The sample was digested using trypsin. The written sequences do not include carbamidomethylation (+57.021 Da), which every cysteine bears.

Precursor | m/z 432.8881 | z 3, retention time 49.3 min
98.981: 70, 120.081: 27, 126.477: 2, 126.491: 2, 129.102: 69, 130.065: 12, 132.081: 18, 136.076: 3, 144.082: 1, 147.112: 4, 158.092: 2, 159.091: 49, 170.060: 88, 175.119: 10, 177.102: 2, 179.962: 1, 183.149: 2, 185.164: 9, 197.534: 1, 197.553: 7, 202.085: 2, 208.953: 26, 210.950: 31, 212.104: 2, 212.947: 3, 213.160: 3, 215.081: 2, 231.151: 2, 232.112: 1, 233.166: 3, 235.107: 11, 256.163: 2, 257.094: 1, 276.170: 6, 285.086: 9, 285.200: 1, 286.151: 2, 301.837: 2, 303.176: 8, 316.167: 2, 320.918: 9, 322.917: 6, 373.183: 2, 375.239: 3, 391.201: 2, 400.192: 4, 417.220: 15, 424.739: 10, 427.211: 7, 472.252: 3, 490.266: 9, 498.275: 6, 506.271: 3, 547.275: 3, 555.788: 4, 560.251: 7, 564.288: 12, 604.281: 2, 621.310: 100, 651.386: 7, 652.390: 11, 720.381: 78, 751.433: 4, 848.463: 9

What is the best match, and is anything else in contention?
WDFKVGFNQR, probability 99%

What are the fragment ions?
120.081 -> Imm-F, 158.092 -> y(1)-NH3, 159.091 -> Imm-W, 175.119 -> y(1), 276.170 -> FK internal, 286.151 -> y(2)-NH3, 303.176 -> y(2), 375.239 -> FKV internal, 400.192 -> y(3)-NH3, 417.220 -> y(3), 424.739 -> y(7)²⁺, 427.211 -> precursor-NH3³⁺, 490.266 -> DFKV internal, 498.275 -> y(8)²⁺, 547.275 -> y(9)-NH3²⁺, 555.788 -> y(9)²⁺, 560.251 -> b(4)-NH3, 564.288 -> y(4), 604.281 -> y(5)-NH3, 621.310 -> y(5), 720.381 -> y(6), 848.463 -> y(7)

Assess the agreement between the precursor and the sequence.
Calculated m/z: 432.8876; error: +1.1 ppm.

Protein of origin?
Amine oxidase (SMACR_08598, A0A8S8ZVK4), residues 306 to 315.

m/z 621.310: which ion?
The annotation at m/z 621.310 is y(5), which stands for the last 5 residues (GFNQR), charge 1+.